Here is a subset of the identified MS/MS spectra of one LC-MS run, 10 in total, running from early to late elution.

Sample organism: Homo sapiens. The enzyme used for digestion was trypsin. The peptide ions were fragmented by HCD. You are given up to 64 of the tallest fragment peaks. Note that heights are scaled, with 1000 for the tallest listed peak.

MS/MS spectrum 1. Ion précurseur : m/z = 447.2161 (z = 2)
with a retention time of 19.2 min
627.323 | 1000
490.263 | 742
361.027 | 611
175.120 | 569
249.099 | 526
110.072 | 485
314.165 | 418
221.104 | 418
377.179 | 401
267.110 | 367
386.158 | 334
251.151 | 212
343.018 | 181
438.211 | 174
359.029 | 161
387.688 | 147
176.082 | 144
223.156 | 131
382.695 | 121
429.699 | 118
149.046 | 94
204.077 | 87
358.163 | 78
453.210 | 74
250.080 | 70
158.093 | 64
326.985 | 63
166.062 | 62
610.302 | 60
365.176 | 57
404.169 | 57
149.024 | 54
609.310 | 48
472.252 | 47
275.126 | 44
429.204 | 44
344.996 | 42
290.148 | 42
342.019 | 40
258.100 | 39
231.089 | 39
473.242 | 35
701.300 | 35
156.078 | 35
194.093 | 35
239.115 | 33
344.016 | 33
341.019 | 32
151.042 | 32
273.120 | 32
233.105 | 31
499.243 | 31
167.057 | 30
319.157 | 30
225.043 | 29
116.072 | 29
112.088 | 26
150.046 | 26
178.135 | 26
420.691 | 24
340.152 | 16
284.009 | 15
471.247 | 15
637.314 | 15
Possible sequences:
  EHHLSDR (0.99)
Measured neutral mass: 892.418 Da
Peak labels:
m/z 175.120: y1
m/z 290.148: y2
m/z 377.179: y3
m/z 490.263: y4
m/z 627.323: y5
m/z 314.165: y5++
m/z 382.695: y6++
m/z 267.110: b2
m/z 404.169: b3
m/z 158.093: y1-NH3
m/z 273.120: y2-NH3
m/z 472.252: y4-H2O
m/z 473.242: y4-NH3
m/z 609.310: y5-H2O
m/z 610.302: y5-NH3
m/z 249.099: b2-H2O
m/z 386.158: b3-H2O
m/z 499.243: b4-H2O
m/z 701.300: b6-H2O
m/z 239.115: a2
m/z 438.211: parent-H2O++
m/z 223.156: internal-HL-CO
m/z 251.151: internal-HL
m/z 275.126: internal-HH
m/z 453.210: internal-HLSD
m/z 110.072: imm H
m/z 112.088: imm R-NH3

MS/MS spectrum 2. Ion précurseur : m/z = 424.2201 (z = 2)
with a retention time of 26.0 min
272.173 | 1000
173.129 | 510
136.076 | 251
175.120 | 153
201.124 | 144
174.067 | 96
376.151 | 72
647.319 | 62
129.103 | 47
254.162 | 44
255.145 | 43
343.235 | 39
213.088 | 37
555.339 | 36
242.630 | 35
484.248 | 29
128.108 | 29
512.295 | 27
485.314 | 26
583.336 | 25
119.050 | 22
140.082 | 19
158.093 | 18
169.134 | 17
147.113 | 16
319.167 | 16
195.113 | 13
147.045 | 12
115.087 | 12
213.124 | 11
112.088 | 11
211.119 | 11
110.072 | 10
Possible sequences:
  TVYPDPR (0.90)
Measured neutral mass: 846.426 Da
Peak labels:
m/z 175.120: y1
m/z 272.173: y2
m/z 484.248: y4
m/z 242.630: y4++
m/z 647.319: y5
m/z 201.124: b2
m/z 158.093: y1-NH3
m/z 254.162: y2-H2O
m/z 255.145: y2-NH3
m/z 173.129: a2
m/z 213.088: internal-PD
m/z 376.151: internal-YPD
m/z 112.088: imm R-NH3
m/z 136.076: imm Y

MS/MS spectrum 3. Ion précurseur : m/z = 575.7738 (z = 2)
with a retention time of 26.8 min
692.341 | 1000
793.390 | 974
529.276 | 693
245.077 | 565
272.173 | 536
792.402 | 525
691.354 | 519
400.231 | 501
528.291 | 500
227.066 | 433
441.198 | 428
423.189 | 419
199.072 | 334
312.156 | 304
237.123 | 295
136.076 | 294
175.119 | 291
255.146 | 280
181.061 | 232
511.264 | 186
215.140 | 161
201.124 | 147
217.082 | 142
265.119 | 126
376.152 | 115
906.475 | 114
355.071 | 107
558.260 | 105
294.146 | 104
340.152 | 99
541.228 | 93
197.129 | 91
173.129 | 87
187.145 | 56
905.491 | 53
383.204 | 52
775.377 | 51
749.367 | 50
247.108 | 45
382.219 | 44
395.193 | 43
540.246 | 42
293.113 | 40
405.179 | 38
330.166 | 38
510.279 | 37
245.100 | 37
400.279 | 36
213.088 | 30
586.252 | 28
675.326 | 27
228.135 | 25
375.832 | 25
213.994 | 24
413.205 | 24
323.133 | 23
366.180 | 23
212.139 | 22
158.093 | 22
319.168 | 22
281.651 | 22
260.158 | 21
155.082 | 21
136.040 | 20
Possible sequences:
  EDITYQ[+0.9840]QPR (0.95)
Measured neutral mass: 1149.533 Da
Peak labels:
m/z 175.119: y1
m/z 272.173: y2
m/z 400.231: y3
m/z 529.276: y4
m/z 692.341: y5
m/z 793.390: y6
m/z 906.475: y7
m/z 245.077: b2
m/z 158.093: y1-NH3
m/z 255.146: y2-NH3
m/z 382.219: y3-H2O
m/z 383.204: y3-NH3
m/z 511.264: y4-H2O
m/z 775.377: y6-H2O
m/z 227.066: b2-H2O
m/z 340.152: b3-H2O
m/z 441.198: b4-H2O
m/z 217.082: a2
m/z 330.166: a3
m/z 187.145: internal-IT-CO
m/z 197.129: internal-IT-H2O
m/z 215.140: internal-IT
m/z 237.123: internal-TY-CO
m/z 247.108: internal-TY-H2O
m/z 265.119: internal-TY
m/z 293.113: internal-YQ[+0.9840]
m/z 136.076: imm Y

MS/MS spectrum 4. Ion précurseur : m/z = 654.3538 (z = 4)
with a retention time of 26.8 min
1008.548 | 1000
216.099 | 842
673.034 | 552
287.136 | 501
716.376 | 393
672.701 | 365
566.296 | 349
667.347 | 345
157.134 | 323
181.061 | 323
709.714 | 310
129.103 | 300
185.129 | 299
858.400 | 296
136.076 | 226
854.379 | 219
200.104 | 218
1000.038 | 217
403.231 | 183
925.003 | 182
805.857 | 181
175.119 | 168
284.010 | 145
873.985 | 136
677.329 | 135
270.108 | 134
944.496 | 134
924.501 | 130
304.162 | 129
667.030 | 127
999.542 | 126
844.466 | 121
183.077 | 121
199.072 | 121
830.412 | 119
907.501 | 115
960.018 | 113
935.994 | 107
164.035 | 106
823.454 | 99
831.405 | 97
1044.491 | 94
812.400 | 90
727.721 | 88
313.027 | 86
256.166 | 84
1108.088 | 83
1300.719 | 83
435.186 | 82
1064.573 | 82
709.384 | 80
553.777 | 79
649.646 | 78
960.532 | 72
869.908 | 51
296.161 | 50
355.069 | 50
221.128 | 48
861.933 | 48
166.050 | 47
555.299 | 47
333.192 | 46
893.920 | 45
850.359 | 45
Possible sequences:
  SQAIAQPATTAKSHLHQKPGQTWK (0.99)
Measured neutral mass: 2613.386 Da
Peak labels:
m/z 333.192: y2
m/z 716.376: y6
m/z 844.466: y7
m/z 555.299: y9++
m/z 823.454: y14++
m/z 873.985: y15++
m/z 924.501: y16++
m/z 960.018: y17++
m/z 1008.548: y18++
m/z 672.701: y18+++
m/z 1108.088: y20++
m/z 216.099: b2
m/z 287.136: b3
m/z 727.721: b21+++
m/z 129.103: y1-H2O
m/z 999.542: y18-H2O++
m/z 1000.038: y18-NH3++
m/z 199.072: b2-NH3
m/z 270.108: b3-NH3
m/z 256.166: internal-AIA
m/z 673.034: y18+++ isotope
m/z 925.003: y16++ isotope

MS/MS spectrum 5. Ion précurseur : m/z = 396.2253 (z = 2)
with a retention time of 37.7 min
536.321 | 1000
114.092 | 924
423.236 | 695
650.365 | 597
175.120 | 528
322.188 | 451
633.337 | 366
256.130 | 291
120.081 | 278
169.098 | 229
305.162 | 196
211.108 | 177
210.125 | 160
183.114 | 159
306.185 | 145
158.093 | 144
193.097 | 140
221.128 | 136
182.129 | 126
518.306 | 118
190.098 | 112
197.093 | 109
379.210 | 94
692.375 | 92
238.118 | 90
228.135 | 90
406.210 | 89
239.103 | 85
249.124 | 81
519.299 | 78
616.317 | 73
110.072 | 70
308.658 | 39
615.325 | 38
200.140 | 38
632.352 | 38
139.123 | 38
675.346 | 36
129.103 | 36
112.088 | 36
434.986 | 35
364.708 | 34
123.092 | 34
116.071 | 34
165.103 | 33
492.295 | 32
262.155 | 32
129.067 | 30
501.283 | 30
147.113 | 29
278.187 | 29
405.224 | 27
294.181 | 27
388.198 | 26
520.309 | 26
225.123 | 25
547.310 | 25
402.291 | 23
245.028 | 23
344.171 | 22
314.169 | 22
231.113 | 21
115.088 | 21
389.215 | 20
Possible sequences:
  [+42.0106]-VNLTFR (0.99)
Measured neutral mass: 790.436 Da
Peak labels:
m/z 175.120: y1
m/z 322.188: y2
m/z 423.236: y3
m/z 536.321: y4
m/z 650.365: y5
m/z 256.130: b2
m/z 158.093: y1-NH3
m/z 305.162: y2-NH3
m/z 405.224: y3-H2O
m/z 406.210: y3-NH3
m/z 518.306: y4-H2O
m/z 519.299: y4-NH3
m/z 632.352: y5-H2O
m/z 633.337: y5-NH3
m/z 238.118: b2-H2O
m/z 239.103: b2-NH3
m/z 114.092: a1
m/z 228.135: a2
m/z 221.128: internal-TF-CO
m/z 231.113: internal-TF-H2O
m/z 249.124: internal-TF
m/z 112.088: imm R-NH3
m/z 120.081: imm F

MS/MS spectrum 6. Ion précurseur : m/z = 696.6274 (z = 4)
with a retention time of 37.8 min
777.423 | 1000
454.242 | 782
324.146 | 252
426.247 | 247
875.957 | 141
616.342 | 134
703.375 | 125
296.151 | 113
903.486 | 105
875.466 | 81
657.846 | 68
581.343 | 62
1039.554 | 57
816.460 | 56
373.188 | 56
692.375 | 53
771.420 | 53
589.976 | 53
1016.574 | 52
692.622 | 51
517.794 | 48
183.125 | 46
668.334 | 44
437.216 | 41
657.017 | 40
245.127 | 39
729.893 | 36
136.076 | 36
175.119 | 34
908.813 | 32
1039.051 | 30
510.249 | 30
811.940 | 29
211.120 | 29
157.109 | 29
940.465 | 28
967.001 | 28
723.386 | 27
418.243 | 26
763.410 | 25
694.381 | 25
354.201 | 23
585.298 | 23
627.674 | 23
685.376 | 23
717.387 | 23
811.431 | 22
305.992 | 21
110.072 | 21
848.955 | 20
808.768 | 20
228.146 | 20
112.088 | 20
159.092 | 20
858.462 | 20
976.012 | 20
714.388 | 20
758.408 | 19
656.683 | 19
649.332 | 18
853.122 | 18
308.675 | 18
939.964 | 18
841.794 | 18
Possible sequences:
  RAPEPRVIDREGVYEISLSPTGVSR (0.90)
Measured neutral mass: 2782.480 Da
Peak labels:
m/z 175.119: y1
m/z 418.243: y4
m/z 616.342: y6
m/z 308.675: y6++
m/z 703.375: y7
m/z 816.460: y8
m/z 903.486: y9
m/z 1016.574: y10
m/z 875.466: y16++
m/z 1039.051: y19++
m/z 777.423: y21+++
m/z 228.146: b2
m/z 454.242: b4
m/z 354.201: b6++
m/z 517.794: b9++
m/z 589.976: b15+++
m/z 627.674: b16+++
m/z 656.683: b17+++
m/z 694.381: b18+++
m/z 723.386: b19+++
m/z 157.109: y1-H2O
m/z 245.127: y2-NH3
m/z 211.120: b2-NH3
m/z 437.216: b4-NH3
m/z 729.893: b13-NH3++
m/z 811.431: b14-NH3++
m/z 875.957: b15-NH3++
m/z 976.012: b17-NH3++
m/z 426.247: a4
m/z 692.375: parent-NH3++++
m/z 581.343: internal-PRVID
m/z 112.088: imm R-NH3
m/z 136.076: imm Y
m/z 657.017: b17+++ isotope
m/z 692.622: parent-NH3++++ isotope
m/z 811.940: b14-NH3++ isotope
m/z 1039.554: y19++ isotope

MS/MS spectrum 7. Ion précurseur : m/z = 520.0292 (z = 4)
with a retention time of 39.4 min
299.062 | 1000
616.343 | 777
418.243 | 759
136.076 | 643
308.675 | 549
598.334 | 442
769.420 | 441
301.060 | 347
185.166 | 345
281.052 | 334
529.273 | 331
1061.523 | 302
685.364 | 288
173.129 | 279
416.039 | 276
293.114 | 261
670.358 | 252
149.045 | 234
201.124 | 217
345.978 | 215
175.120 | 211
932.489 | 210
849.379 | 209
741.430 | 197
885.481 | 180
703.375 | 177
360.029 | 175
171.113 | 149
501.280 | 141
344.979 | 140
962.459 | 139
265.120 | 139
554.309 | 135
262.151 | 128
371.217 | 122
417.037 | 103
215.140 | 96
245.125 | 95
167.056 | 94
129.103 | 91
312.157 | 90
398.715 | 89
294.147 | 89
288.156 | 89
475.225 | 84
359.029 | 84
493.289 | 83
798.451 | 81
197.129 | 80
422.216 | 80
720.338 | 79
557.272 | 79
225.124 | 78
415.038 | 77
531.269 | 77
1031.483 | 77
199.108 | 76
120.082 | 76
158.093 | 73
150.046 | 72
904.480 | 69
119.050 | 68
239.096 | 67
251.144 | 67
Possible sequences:
  VIDREGVYEISLSPTGVSR (0.99)
Measured neutral mass: 2076.088 Da
Peak labels:
m/z 175.120: y1
m/z 262.151: y2
m/z 418.243: y4
m/z 616.343: y6
m/z 308.675: y6++
m/z 703.375: y7
m/z 670.358: b6
m/z 769.420: b7
m/z 932.489: b8
m/z 1061.523: b9
m/z 531.269: b9++
m/z 158.093: y1-NH3
m/z 245.125: y2-NH3
m/z 501.280: y5-H2O
m/z 251.144: y5-H2O++
m/z 598.334: y6-H2O
m/z 685.364: y7-H2O
m/z 798.451: y8-H2O
m/z 885.481: y9-H2O
m/z 185.166: a2
m/z 741.430: a7
m/z 171.113: internal-PT-CO
m/z 173.129: internal-IS-CO
m/z 199.108: internal-PT
m/z 201.124: internal-IS
m/z 265.120: internal-YE-CO
m/z 288.156: internal-SLS
m/z 293.114: internal-YE
m/z 136.076: imm Y

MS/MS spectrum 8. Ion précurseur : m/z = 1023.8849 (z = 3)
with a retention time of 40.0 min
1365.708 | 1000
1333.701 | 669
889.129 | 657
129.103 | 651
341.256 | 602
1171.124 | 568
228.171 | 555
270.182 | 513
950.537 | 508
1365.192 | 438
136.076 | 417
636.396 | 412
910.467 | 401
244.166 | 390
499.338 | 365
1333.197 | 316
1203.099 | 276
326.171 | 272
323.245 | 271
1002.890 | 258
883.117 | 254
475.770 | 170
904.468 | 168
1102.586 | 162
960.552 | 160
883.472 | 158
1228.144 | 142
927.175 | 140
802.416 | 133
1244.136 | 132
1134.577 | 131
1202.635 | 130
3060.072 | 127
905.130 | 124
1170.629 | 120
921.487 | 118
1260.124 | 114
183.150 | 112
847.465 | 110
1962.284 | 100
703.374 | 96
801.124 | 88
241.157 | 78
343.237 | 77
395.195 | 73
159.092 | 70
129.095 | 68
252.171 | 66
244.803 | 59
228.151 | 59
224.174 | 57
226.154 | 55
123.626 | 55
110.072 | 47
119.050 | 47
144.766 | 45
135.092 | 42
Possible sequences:
  VKIPLDHGTLLIM[+15.9949]EGATQADWQHRVPK (0.90)
Measured neutral mass: 3068.633 Da
Peak labels:
m/z 244.166: y2
m/z 343.237: y3
m/z 499.338: y4
m/z 636.396: y5
m/z 950.537: y7
m/z 475.770: y7++
m/z 1365.708: y11
m/z 1202.635: y21++
m/z 1260.124: y22++
m/z 1365.192: y24++
m/z 910.467: y24+++
m/z 228.171: b2
m/z 341.256: b3
m/z 129.103: y1-H2O
m/z 226.154: y2-H2O
m/z 1333.197: y24-CH4SO++
m/z 323.245: b3-H2O
m/z 326.171: internal-PLD
m/z 110.072: imm H
m/z 159.092: imm W
m/z 1333.701: y24-CH4SO++ isotope

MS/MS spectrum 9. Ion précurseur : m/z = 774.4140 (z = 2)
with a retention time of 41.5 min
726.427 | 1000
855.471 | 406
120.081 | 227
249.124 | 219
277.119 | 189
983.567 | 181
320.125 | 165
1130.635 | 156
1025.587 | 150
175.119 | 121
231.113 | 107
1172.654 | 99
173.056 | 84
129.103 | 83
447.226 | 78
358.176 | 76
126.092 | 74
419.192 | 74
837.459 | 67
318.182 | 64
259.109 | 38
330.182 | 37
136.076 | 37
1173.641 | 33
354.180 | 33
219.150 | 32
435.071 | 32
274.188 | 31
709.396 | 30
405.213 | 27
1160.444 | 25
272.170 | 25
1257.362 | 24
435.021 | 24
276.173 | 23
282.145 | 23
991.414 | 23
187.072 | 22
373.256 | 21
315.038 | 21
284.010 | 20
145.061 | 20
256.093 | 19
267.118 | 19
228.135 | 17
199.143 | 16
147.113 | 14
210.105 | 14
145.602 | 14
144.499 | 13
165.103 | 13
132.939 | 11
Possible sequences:
  EFVFK[+42.0106]EPQQVVR (0.85)
  [+42.0106]-EFVFKEPQQVVR (0.15)
Measured neutral mass: 1546.813 Da
Peak labels under the best match:
m/z 175.119: y1
m/z 274.188: y2
m/z 373.256: y3
m/z 726.427: y6
m/z 855.471: y7
m/z 1172.654: y9
m/z 277.119: b2
m/z 709.396: y6-NH3
m/z 837.459: y7-H2O
m/z 259.109: b2-H2O
m/z 358.176: b3-H2O
m/z 249.124: a2
m/z 199.143: internal-VV
m/z 228.135: internal-QV
m/z 318.182: internal-FK[+42.0106]
m/z 354.180: internal-PQQ
m/z 447.226: internal-FK[+42.0106]E
m/z 120.081: imm F
m/z 126.092: imm K(ac)-NH3

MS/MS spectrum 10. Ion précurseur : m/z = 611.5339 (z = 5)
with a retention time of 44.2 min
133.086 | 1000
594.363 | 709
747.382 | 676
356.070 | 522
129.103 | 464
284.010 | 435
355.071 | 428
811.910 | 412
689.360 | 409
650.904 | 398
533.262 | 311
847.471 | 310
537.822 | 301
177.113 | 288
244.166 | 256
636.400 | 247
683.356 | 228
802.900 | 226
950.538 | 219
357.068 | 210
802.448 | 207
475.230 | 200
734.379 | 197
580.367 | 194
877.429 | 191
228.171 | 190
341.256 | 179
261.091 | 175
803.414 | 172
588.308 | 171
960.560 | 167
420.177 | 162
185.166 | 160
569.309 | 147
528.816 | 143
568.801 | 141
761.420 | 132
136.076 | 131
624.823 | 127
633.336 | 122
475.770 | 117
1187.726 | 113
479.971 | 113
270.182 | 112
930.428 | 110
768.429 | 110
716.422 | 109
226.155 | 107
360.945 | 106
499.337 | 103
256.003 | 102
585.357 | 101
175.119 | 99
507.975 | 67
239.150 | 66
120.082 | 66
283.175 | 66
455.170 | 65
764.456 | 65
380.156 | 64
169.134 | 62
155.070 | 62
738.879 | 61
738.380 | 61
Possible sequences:
  VKIPLDHGTLLIMEGATQADWQHRVPK (0.99)
Measured neutral mass: 3052.633 Da
Peak labels:
m/z 244.166: y2
m/z 499.337: y4
m/z 636.400: y5
m/z 764.456: y6
m/z 950.538: y7
m/z 475.770: y7++
m/z 568.801: y9++
m/z 683.356: y11++
m/z 747.382: y13++
m/z 811.910: y14++
m/z 877.429: y15++
m/z 228.171: b2
m/z 341.256: b3
m/z 537.822: b10++
m/z 1187.726: b11
m/z 594.363: b11++
m/z 650.904: b12++
m/z 716.422: b13++
m/z 129.103: y1-H2O
m/z 226.155: y2-H2O
m/z 738.380: y13-H2O++
m/z 738.879: y13-NH3++
m/z 802.900: y14-H2O++
m/z 528.816: b10-H2O++
m/z 585.357: b11-H2O++